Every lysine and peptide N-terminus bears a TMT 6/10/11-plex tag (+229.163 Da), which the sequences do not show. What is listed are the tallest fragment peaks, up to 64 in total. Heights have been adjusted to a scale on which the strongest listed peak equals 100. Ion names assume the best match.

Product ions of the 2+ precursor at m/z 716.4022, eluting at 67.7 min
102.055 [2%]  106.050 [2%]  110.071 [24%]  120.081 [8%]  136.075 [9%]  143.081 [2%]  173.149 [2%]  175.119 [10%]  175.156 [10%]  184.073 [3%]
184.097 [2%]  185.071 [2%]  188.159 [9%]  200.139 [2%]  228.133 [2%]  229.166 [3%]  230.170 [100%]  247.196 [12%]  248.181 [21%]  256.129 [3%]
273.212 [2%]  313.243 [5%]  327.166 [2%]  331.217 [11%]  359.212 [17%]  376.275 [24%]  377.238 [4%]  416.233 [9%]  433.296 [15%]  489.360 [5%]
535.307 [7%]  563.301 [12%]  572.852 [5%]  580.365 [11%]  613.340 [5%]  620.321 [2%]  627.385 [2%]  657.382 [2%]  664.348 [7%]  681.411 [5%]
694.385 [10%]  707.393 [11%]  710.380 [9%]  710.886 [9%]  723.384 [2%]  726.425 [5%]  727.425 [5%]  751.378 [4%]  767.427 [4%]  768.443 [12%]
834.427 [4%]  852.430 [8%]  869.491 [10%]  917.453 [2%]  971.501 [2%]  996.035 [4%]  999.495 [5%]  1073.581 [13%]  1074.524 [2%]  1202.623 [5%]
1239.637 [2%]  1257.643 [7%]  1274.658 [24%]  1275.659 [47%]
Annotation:
y1 376.28
y2 433.30
y3 580.37
y4 681.41
y5 768.44
y6 869.49
y8 1073.58
b1 359.21
b2 416.23
b3 563.30
b4 664.35
b5 751.38
b6 852.43
b7 999.50
a1 331.22
a3 535.31
a5 723.38
a7 971.50
precursor-18(2+) 707.39
immonium E 102.06
immonium F 120.08
tag ion 230.17
Sequence: EGFTSTFGK (prob. 99%)
Mods: only the fixed ones
Formula: C60[13C]8H104N12[15N]2O19
Share of listed intensity explained: 51%
Bonds covered: 8 of 8
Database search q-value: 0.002
Source protein: Kinesin-13, putative (PF3D7_1245100, Q8I4Y0)
Position in protein: 449-457
Order taken from the database: none

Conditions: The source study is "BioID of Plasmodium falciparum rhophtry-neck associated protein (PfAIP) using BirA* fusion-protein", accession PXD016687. Species: Plasmodium falciparum. Protease for the digest: trypsin.